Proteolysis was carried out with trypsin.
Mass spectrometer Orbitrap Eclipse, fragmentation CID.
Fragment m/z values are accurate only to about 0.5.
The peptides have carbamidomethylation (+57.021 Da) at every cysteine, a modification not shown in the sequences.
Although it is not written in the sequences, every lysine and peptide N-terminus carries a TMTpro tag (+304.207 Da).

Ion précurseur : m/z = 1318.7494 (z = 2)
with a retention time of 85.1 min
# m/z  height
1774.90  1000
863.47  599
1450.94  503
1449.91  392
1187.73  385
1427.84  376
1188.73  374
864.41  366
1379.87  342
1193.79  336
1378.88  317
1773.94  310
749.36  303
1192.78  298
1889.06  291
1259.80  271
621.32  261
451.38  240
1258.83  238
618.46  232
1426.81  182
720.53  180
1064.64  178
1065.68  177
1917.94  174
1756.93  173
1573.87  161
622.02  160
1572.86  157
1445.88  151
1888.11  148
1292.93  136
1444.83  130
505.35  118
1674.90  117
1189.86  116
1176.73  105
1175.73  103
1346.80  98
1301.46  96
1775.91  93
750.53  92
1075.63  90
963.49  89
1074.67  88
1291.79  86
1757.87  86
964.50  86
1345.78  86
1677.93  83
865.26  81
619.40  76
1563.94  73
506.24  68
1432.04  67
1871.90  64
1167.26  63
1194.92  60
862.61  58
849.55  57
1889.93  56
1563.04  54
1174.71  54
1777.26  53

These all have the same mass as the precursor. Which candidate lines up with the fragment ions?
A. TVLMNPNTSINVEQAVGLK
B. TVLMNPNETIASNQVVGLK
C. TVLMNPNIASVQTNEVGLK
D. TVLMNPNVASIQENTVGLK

C; TVLMNPNIASVQTNEVGLK.

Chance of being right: 99%
Labelled peaks: 451.38 = y1 | 505.35 = b2 | 618.46 = b3 | 619.40 = b3 13C | 621.32 = y3 | 720.53 = y4 | 749.36 = b4 | 750.53 = b4 13C | 849.55 = y5 | 863.47 = b5 | 864.41 = b5 13C | 963.49 = y6 | 1064.64 = y7 | 1074.67 = b7 | 1174.71 = y8-H2O | 1175.73 = y8-NH3 | 1187.73 = b8 | 1192.78 = y8 | 1258.83 = b9 | 1291.79 = y9 | 1345.78 = b10 | 1378.88 = y10 | 1379.87 = y10 13C | 1426.81 = b11-H2O | 1427.84 = b11-NH3 | 1432.04 = y11-H2O | 1444.83 = b11 | 1449.91 = y11 | 1563.04 = y12 | 1572.86 = b12 | 1573.87 = b12 13C | 1756.93 = y14-NH3 | 1757.87 = y14-NH3 13C | 1773.94 = y14 | 1888.11 = y15 | 1889.06 = a15